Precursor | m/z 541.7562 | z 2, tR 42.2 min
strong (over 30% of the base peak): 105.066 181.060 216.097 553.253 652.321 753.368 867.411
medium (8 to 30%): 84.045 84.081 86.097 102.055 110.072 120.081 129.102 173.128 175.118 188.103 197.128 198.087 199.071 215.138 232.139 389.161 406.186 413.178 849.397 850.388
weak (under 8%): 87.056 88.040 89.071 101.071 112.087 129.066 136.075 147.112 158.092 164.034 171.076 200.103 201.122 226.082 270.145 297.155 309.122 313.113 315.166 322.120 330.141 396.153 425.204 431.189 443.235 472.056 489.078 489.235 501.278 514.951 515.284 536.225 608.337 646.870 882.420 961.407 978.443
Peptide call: SQNTVFC[Propionamide]GR
Probability: 0.90
Also possible: none
Mods: propionamide on C7 | Theoretical neutral mass: 1081.4975 Da | Share of listed intensity explained: 69% | Bonds covered: 7 of 8 | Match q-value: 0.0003 | Species: Mus musculus | Precursor neutral mass: 1081.498 Da
Matched peaks: 84.045 = imm. Q-NH3; 87.056 = imm. N; 101.071 = imm. Q; 112.087 = imm. R-NH3; 120.081 = imm. F; 158.092 = y1-NH3; 173.128 = internal-TV-CO; 175.118 = y1; 188.103 = a2; 198.087 = b2-H2O; 199.071 = b2-NH3; 201.122 = internal-TV; 216.097 = b2; 232.139 = y2; 297.155 = internal-NTV-H2O; 313.113 = b3-NH3; 315.166 = internal-NTV; 322.120 = internal-FC[Propionamide]; 330.141 = b3; 389.161 = y3-NH3; 406.186 = y3; 413.178 = b4-H2O; 425.204 = y7-H2O++; 431.189 = b4; 489.235 = y8-H2O++; 536.225 = y4-NH3; 553.253 = y4; 652.321 = y5; 753.368 = y6; 849.397 = y7-H2O; 850.388 = y7-NH3; 867.411 = y7; 978.443 = y8-NH3

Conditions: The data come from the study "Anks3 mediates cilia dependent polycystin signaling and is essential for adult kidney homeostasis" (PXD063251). In terms of species, the sample is from Mus musculus. Recorded for this sample: strain: Pkd1 flox/flox; Pax8rtTA; TetOCre; material: primary kidney cell culture; extract: anti-Anks3 immunoprecipitate, 75 kDa gel band. Proteins were subjected to digestion with trypsin. The mass spectrometer used for acquisition was Q Exactive Plus.